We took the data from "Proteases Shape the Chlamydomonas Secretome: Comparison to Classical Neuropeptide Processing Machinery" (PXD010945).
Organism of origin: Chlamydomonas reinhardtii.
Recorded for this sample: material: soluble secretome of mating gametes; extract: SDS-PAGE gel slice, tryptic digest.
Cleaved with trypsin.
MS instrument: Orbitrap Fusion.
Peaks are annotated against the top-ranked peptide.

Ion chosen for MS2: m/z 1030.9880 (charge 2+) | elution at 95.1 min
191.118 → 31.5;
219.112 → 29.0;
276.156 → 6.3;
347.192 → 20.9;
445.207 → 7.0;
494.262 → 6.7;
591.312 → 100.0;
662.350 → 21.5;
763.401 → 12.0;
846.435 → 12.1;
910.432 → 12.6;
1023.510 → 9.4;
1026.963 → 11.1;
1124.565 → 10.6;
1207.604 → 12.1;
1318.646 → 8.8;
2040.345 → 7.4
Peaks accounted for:
a2: 191.118
b2: 219.112
y2: 276.156
y3: 347.192
internal-PFAE: 445.207
y4: 494.262
y5: 591.312
y6: 662.350
y7: 763.401
y8-CH4SO: 846.435
y8: 910.432
y9: 1023.510
y10: 1124.565
y11-CH4SO: 1207.604
Possible sequences:
#1 AFIDSGAQM[+15.9949]TIM[+15.9949]TAPFAEK (confident)
Formula: C90H141N21O30S2 | Matched intensity: 91% | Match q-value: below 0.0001 | From protein: Uncharacterized protein (CHLRE_10g447300v5, A8HZC5) | Location: 233-251 | Organism: Chlamydomonas reinhardtii | Residues the ladder does not order: A1-F2, I3-M9, E18-K19